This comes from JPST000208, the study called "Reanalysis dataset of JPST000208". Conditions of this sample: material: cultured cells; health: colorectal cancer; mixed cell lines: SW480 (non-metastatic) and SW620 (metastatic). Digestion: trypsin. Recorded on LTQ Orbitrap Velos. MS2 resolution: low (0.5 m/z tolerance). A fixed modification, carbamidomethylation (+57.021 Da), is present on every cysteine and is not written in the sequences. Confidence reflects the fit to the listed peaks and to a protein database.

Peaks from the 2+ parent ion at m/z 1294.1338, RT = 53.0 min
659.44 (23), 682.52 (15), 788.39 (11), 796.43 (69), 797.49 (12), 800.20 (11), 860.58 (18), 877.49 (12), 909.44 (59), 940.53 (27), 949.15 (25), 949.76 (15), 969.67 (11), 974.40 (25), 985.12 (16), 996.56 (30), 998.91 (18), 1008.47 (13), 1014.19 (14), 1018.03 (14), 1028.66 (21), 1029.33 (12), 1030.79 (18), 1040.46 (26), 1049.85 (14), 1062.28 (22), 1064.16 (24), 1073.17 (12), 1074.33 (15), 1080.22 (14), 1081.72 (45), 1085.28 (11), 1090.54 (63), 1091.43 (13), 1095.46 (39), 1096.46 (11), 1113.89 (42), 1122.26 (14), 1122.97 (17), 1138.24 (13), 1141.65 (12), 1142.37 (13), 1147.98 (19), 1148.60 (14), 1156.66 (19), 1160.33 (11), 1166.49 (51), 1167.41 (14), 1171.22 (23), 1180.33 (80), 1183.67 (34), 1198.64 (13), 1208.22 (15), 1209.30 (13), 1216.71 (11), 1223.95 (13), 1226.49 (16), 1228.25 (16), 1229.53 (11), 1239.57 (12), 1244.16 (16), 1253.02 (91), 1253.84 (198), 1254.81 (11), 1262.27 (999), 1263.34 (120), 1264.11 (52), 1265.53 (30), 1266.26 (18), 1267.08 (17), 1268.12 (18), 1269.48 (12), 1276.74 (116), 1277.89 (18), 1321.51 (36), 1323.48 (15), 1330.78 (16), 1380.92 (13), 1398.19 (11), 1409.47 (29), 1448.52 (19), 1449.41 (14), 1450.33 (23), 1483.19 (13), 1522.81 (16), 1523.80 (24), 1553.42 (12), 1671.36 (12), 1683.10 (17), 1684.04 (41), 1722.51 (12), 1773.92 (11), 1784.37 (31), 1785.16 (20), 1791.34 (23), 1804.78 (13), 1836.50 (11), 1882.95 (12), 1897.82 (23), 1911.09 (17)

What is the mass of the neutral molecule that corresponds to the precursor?
2586.253 Da, i.e. (m/z − 1.00728) × 2.

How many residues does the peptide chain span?
The peptide has 22 residues.

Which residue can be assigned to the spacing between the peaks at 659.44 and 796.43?
The two peaks differ by 136.99; this matches histidine (H), residue mass 137.06.

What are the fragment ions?
659.44 y5
796.43 y6
909.44 y7
1095.46 y9
1166.49 y10
1409.47 y12
949.15 y16++
1180.33 y20++
797.49 y6 isotope
1096.46 y9 isotope
1167.41 y10 isotope

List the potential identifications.
VEDM[+15.9949]AELTCLNEASVLHNLKER [very strong, 99%]